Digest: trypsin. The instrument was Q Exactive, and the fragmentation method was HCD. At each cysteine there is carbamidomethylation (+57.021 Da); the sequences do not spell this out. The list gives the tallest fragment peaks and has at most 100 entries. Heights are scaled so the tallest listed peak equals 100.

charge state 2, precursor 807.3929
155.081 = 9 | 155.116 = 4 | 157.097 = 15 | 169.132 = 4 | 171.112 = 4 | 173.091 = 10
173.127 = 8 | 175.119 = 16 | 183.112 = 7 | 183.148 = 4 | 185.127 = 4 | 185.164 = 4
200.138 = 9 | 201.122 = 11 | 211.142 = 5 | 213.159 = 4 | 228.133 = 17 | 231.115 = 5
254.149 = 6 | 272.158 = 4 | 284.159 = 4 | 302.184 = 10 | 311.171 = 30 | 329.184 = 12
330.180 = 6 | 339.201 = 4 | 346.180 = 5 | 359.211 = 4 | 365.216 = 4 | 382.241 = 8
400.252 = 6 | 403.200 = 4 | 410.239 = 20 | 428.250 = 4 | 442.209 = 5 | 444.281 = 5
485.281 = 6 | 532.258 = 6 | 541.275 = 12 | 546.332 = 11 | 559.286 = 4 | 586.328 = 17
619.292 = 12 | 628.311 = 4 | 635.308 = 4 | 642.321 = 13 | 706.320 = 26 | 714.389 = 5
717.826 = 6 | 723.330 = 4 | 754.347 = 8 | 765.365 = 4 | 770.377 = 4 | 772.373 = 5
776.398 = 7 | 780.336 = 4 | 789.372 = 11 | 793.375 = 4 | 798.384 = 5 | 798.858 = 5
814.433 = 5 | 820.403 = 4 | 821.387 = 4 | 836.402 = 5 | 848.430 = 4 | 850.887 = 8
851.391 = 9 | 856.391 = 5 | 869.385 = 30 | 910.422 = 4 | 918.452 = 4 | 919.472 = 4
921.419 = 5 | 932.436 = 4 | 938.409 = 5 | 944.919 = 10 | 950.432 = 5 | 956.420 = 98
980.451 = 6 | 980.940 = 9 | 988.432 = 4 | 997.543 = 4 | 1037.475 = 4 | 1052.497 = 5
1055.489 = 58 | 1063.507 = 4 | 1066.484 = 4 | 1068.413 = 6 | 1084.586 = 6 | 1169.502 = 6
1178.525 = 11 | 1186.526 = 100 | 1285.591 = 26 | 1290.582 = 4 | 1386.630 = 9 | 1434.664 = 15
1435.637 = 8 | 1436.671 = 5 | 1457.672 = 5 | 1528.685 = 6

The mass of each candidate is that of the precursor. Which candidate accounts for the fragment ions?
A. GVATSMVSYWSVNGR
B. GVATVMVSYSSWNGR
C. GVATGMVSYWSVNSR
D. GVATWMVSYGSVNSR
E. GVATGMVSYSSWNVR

The answer is B. Matched b and y fragment ions: 8 for A, 17 for B, 8 for C, 8 for D and 7 for E.

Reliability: confident
Annotation:
y1	175.119
y3	346.180
y4	532.258
y5	619.292
y6	706.320
y7	869.385
y8	956.420
y9	1055.489
y10	1186.526
y11	1285.591
y12	1386.630
y13	1457.672
b2	157.097
b3	228.133
b4	329.184
b5	428.250
b6	559.286
y7-18	851.391
y8-18	938.409
y9-18	1037.475
y10-17	1169.502
y14-17^2	770.377
b4-18	311.171
b5-18	410.239
b6-18	541.275
a3	200.138
a5	400.252
parent-18^2	798.384
AT-18 internal	155.081
VA internal	171.112
AT internal	173.091
TV-28 internal	173.127
TV-18 internal	183.112
TV internal	201.122
VM internal	231.115
VAT-18 internal	254.149
VAT internal	272.158
ATVM internal	403.200